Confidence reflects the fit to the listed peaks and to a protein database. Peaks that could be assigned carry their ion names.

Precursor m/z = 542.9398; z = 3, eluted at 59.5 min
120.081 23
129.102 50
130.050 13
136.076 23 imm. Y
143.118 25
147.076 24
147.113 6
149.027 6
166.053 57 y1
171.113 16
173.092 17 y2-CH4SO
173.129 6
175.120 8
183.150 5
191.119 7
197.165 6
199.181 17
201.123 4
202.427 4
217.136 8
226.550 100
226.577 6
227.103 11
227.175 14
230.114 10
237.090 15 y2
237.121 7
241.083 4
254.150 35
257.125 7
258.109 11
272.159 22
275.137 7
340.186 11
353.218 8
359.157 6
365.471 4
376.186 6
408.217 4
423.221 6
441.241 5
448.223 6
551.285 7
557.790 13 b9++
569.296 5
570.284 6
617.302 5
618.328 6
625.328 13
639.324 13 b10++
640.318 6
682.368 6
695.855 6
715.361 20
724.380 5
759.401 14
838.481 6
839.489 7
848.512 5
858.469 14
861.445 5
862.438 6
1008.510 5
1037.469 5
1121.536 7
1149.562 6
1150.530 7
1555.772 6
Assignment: KLTEEEIRDYLAM(+15.99)
ID confidence: good
Could also be: none
Elemental formula: C70H115N17O25S; Precursor mass error: +0.3 ppm; Cleavages seen: 4 of 12; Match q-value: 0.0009; Observed mass: 1625.798 Da

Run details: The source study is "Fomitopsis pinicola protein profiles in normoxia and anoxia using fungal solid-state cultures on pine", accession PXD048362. Sample origin: Fomitopsis pinicola. The digestion used trypsin. MS used: Orbitrap Exploris 480.